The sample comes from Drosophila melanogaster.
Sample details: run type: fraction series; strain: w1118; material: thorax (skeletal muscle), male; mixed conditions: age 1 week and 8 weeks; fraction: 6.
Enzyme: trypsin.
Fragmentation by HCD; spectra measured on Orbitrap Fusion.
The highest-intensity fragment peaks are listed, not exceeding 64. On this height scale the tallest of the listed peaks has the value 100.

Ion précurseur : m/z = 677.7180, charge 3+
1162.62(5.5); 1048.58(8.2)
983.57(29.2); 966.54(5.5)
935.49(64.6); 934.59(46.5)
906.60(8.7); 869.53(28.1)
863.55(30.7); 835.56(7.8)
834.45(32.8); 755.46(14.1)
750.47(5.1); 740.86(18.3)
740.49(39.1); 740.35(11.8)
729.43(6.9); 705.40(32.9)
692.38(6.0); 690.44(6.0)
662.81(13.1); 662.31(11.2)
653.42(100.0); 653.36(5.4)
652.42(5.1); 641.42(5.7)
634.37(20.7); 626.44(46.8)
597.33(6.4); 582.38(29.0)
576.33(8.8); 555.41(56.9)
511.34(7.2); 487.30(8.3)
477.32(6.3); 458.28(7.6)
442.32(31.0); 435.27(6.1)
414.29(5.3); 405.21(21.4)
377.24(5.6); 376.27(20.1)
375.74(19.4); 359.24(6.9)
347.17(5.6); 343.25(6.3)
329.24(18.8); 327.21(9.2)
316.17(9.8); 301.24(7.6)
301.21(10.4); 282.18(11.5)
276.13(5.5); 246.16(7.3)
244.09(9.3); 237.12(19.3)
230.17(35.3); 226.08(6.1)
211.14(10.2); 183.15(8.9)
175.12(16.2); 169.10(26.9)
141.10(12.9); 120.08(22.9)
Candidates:
#1 [+229.1629]-VLLANENITEAFQIAR (prob. 0.99)
Modified residues: a TMT 6/10/11-plex tag on the N-terminus; Molecular formula: C88[13C]4H152N23[15N]O27; Theoretical neutral mass: 2030.1363 Da; Share of listed intensity explained: 49%; Cleavages seen: 15 of 15; Neutral mass: 2030.132 Da; Order taken from the database: none
Peak identities:
120.08 immonium F
175.12 y1
226.08 internal NE-H2O
230.17 tag ion
244.09 internal NE
246.16 y2
276.13 internal FQ
301.24 a1
329.24 b1
347.17 internal AFQ
359.24 y3
442.32 b2
487.30 y4
555.41 b3
626.44 b4
634.37 y5
705.40 y6
740.49 b5
834.45 y7
869.53 b6
935.49 y8
966.54 b7-NH3
983.57 b7
1048.58 y9
1162.62 y10